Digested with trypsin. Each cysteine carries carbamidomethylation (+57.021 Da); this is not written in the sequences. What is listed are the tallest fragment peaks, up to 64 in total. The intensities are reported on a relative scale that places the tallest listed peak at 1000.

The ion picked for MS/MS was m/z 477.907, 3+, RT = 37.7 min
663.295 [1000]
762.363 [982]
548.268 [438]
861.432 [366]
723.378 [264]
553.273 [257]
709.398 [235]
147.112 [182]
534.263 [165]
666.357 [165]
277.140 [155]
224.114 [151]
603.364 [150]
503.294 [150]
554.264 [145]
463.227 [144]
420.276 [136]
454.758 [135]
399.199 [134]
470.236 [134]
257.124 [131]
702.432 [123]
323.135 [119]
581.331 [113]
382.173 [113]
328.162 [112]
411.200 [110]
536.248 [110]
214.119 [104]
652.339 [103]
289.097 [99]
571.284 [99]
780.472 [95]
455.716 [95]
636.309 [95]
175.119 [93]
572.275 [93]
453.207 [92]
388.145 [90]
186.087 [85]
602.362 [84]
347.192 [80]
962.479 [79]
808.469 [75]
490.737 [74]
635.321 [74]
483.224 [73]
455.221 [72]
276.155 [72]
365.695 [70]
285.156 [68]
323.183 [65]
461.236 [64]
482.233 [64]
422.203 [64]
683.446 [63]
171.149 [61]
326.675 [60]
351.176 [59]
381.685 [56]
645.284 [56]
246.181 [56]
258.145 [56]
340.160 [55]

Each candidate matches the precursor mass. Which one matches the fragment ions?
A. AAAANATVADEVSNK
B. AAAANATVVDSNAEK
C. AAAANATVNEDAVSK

Chosen: B (AAAANATVVDSNAEK). Tally of matched b and y ions: 10 for A, 15 for B and 10 for C.

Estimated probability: 99%
Fragment matches: 147.112 y1 +K | 276.155 y2 +E | 347.192 y3 +A | 461.236 y4 +N | 548.268 y5 +S | 663.295 y6 +D | 762.363 y7 +V | 381.685 y7^2+ | 861.432 y8 +V | 962.479 y9 +T | 214.119 b3 +AAA | 285.156 b4 +A | 399.199 b5 +N | 470.236 b6 +A | 571.284 b7 +T | 258.145 y2-18 | 645.284 y6-18 | 636.309 y13-18^2+ | 382.173 b5-17 | 453.207 b6-17 | 553.273 b7-18 | 652.339 b8-18 | 186.087 int AN | 257.124 int AAN | 328.162 int AAAN | 388.145 int DSNA